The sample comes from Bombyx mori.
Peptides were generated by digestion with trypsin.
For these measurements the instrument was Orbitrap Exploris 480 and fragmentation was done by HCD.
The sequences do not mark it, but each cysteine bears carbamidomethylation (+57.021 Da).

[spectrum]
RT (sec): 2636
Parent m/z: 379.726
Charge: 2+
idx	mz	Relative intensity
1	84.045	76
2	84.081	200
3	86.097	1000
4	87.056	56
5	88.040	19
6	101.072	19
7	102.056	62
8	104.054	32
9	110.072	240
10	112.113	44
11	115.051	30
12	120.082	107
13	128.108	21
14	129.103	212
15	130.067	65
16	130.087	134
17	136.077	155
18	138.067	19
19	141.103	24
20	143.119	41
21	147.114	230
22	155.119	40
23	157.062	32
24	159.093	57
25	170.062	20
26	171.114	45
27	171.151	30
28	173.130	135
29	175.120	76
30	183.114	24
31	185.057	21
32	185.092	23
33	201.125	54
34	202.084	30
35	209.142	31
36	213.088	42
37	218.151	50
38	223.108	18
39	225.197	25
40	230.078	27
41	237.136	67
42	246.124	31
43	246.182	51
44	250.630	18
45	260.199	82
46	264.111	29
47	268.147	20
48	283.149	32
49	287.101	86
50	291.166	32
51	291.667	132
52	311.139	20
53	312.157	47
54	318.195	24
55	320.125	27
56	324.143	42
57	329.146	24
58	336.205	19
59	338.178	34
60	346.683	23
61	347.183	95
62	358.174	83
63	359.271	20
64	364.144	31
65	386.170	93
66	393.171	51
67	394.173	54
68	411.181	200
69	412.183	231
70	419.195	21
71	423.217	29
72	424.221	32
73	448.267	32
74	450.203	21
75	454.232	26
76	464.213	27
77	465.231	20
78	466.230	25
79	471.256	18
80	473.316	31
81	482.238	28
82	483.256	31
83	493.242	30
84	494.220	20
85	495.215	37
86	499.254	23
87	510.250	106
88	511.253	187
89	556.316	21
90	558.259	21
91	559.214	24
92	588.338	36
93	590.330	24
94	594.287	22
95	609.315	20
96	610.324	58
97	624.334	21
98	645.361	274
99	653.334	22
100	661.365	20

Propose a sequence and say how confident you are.
LGDNVLK (prob. 99%)

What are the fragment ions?
m/z 84.081: immonium K-17
m/z 86.097: immonium L/I
m/z 87.056: immonium N
m/z 88.040: immonium D
m/z 129.103: y1-18
m/z 130.087: y1-17
m/z 143.119: a2
m/z 147.114: y1
m/z 171.114: b2
m/z 260.199: y2
m/z 287.101: internal GDN
m/z 329.146: internal DNV
m/z 359.271: y3
m/z 386.170: internal GDNV
m/z 471.256: a5
m/z 473.316: y4
m/z 499.254: b5
m/z 588.338: y5
m/z 645.361: y6

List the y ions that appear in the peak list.
y1, y2, y3, y4, y5 and y6.

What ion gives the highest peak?
The peak at m/z 86.097 is immonium L/I: the immonium ion of leucine or isoleucine.